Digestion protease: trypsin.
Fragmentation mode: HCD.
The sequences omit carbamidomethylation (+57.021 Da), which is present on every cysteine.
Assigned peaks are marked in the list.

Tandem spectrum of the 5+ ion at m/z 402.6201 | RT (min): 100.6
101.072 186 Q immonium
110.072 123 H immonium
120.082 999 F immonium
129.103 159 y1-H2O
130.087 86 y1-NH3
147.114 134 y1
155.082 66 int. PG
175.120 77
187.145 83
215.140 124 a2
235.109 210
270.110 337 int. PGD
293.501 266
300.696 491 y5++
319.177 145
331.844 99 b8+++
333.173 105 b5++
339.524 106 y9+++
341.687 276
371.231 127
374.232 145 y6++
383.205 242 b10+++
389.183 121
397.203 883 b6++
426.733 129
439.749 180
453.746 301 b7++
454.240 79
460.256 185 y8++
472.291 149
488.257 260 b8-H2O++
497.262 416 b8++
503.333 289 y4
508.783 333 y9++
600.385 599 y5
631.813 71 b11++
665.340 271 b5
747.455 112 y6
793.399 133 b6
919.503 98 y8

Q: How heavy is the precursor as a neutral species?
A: The m/z less the proton mass (1.00728), all multiplied by 5, is 2008.064 Da.

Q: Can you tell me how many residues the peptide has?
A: 17 residues in total.

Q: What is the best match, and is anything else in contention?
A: IEREHQISPGDFPSLRK, probability 0.99

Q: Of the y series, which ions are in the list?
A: y1, y4, y5, y6, y8 and y9.

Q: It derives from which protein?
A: EH domain-containing protein 1 (EHD1, Q9H4M9), residues 342 to 358.

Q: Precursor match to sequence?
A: We calculate m/z 402.6171, so the error is +7.5 ppm.